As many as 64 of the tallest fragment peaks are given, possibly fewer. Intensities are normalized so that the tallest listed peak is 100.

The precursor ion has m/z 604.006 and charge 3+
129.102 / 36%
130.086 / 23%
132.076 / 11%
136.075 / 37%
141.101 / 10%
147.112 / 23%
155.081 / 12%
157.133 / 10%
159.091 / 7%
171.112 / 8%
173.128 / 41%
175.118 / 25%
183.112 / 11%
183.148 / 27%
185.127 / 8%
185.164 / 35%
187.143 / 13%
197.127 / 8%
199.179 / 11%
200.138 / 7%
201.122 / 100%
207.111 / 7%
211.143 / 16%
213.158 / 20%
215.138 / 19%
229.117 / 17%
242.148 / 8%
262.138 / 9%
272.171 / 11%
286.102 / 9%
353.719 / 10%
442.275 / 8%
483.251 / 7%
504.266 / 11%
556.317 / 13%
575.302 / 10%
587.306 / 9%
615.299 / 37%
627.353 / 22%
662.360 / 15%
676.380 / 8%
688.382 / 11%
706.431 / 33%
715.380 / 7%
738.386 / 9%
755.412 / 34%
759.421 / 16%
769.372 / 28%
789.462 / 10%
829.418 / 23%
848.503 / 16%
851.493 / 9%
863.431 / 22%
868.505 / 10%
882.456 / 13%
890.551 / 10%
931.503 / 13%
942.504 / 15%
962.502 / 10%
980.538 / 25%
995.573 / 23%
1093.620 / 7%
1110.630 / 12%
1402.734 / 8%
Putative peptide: KLDC(cam)VVNILQANGLPR
Reliability: confident
Competing matches: none
Modifications: carbamidomethylation on C4
Intensity explained: 15%
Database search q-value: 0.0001
Measured neutral mass: 1808.996 Da
Stretches of unproven order: K1-V6, G13-L14
Fragment assignments:
129.102 / 36% (unknown)
130.086 / 23% (unknown)
132.076 / 11% (unknown)
136.075 / 37% (unknown)
141.101 / 10% (unknown)
147.112 / 23% (unknown)
155.081 / 12% (unknown)
157.133 / 10% (unknown)
159.091 / 7% (unknown)
171.112 / 8% (unknown)
173.128 / 41% (unknown)
175.118 / 25% (y1)
183.112 / 11% (unknown)
183.148 / 27% (unknown)
185.127 / 8% (unknown)
185.164 / 35% (unknown)
187.143 / 13% (unknown)
197.127 / 8% (unknown)
199.179 / 11% (unknown)
200.138 / 7% (unknown)
201.122 / 100% (unknown)
207.111 / 7% (unknown)
211.143 / 16% (unknown)
213.158 / 20% (unknown)
215.138 / 19% (unknown)
229.117 / 17% (unknown)
242.148 / 8% (unknown)
262.138 / 9% (unknown)
272.171 / 11% (y2)
286.102 / 9% (unknown)
353.719 / 10% (unknown)
442.275 / 8% (y4)
483.251 / 7% (unknown)
504.266 / 11% (unknown)
556.317 / 13% (y5)
575.302 / 10% (unknown)
587.306 / 9% (unknown)
615.299 / 37% (unknown)
627.353 / 22% (y6)
662.360 / 15% (unknown)
676.380 / 8% (unknown)
688.382 / 11% (unknown)
706.431 / 33% (unknown)
715.380 / 7% (b6)
738.386 / 9% (y7-17)
755.412 / 34% (y7)
759.421 / 16% (unknown)
769.372 / 28% (unknown)
789.462 / 10% (unknown)
829.418 / 23% (b7)
848.503 / 16% (unknown)
851.493 / 9% (unknown)
863.431 / 22% (unknown)
868.505 / 10% (unknown)
882.456 / 13% (unknown)
890.551 / 10% (unknown)
931.503 / 13% (unknown)
942.504 / 15% (b8)
962.502 / 10% (unknown)
980.538 / 25% (unknown)
995.573 / 23% (unknown)
1093.620 / 7% (unknown)
1110.630 / 12% (unknown)
1402.734 / 8% (unknown)

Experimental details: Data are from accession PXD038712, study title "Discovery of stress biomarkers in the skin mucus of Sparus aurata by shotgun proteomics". The sample under study is from Sparus aurata. The sample: material: skin mucus; treatment: hypoxia. Enzyme used for proteolysis: trypsin. Measurements were performed with Q Exactive as the instrument.